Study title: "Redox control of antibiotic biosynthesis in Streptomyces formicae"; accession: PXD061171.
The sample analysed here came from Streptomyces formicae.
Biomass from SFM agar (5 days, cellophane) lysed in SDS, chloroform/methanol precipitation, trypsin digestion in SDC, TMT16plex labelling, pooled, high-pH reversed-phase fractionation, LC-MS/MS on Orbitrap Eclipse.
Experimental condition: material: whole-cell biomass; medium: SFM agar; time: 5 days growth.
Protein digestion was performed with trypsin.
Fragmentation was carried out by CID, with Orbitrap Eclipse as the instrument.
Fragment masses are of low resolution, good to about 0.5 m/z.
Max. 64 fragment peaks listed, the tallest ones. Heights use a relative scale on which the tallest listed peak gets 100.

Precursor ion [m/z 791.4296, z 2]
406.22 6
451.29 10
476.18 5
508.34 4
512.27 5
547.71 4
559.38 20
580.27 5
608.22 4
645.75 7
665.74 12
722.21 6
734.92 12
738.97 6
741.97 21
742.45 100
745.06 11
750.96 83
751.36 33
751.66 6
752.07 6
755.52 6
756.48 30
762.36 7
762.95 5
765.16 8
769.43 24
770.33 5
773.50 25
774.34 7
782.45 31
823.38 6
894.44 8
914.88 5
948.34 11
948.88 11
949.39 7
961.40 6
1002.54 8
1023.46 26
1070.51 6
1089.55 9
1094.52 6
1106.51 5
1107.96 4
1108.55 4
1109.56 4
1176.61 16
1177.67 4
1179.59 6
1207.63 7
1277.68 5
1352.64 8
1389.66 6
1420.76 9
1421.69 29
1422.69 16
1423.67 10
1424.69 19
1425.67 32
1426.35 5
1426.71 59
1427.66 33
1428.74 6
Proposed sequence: [TMTpro]-TSSGWAEALTVR (confidence 0.99)
Error: -2.3 ppm
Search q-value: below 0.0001
Organism: Streptomyces formicae
Fragment annotation: 406.22 b1 | 559.38 y5 | 580.27 b3 | 742.45 y7-NH3 | 782.45 prec-H2O^2+ | 823.38 b5 | 894.44 b6 | 1002.54 y9 | 1023.46 b7 | 1089.55 y10 | 1094.52 b8 | 1176.61 y11 | 1177.67 y11 iso1 | 1179.59 a9 | 1207.63 b9 | 1389.66 b11-H2O